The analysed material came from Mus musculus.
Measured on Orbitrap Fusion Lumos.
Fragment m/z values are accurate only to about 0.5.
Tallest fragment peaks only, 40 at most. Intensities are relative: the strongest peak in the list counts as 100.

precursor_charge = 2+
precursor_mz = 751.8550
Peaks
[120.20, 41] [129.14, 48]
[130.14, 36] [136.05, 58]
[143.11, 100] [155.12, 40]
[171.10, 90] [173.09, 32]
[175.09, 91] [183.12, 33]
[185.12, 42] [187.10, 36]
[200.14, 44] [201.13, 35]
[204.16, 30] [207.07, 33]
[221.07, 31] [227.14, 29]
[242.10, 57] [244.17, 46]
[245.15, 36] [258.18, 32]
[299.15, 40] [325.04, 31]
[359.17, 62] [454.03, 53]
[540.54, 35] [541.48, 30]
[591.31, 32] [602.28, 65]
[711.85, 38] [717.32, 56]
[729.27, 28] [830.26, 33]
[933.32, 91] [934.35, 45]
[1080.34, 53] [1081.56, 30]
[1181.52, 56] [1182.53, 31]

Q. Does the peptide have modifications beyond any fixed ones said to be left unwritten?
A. Yes. To be listed: phosphorylation on T4.

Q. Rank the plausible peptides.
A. GLAT(+79.97)FCLDKDALR - 99%

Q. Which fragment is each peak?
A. {"120.20": "Imm-F", "143.11": "a2", "171.10": "b2", "175.09": "y1", "242.10": "b3", "325.04": "b4-H3PO4", "359.17": "y3", "602.28": "y5", "717.32": "y6", "830.26": "y7", "933.32": "y8", "934.35": "y8 13C", "1080.34": "y9"}

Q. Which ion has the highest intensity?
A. The ion a2 accounts for m/z 143.11: the first 2 residues (GL), charge 1+, minus CO.

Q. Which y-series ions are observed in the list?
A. y1, y3, y5, y6, y7, y8 and y9.

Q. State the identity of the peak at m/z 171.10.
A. The ion b2 gives the peak at m/z 171.10; it corresponds to the first 2 residues (GL), charge 1+.

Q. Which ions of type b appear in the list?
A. b2 and b3.